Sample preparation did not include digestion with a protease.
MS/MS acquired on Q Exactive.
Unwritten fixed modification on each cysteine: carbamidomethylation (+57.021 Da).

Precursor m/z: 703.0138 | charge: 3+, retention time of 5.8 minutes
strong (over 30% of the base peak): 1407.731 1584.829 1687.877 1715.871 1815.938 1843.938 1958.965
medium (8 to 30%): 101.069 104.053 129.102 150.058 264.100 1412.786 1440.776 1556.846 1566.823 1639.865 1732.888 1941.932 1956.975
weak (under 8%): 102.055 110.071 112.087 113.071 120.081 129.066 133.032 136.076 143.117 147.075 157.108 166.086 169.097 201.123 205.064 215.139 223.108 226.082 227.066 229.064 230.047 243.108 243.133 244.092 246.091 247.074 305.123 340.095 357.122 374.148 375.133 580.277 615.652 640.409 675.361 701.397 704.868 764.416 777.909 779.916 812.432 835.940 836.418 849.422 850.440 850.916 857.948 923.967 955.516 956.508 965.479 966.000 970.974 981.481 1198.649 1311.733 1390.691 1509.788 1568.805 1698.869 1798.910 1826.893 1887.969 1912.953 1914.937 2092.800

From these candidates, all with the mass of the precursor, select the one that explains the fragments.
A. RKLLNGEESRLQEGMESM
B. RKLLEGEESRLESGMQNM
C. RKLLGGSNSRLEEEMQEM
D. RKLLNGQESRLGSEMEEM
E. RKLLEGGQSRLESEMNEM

RKLLEGEESRLESGMQNM, choice B. b and y ions matched to peaks: 1 for A, 10 for B, 3 for C, 2 for D and 3 for E.

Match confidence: almost certain, 99%
Marked peaks: {"150.058": "y1", "264.100": "y2", "640.409": "b5", "955.516": "b8", "1198.649": "b10", "1311.733": "b11", "1440.776": "b12", "1584.829": "b14", "1715.871": "b15", "1843.938": "b16", "246.091": "y2-H2O", "247.074": "y2-NH3", "374.148": "y3-H2O", "375.133": "y3-NH3", "1509.788": "b13-H2O", "1566.823": "b14-H2O", "1826.893": "b16-NH3", "970.974": "b17-NH3²⁺", "1412.786": "a12", "1687.877": "a15", "1815.938": "a16", "215.139": "internal LE-CO", "243.108": "internal QN", "243.133": "internal LE", "102.055": "Imm-E", "104.053": "Imm-M", "112.087": "Imm-R-NH3"}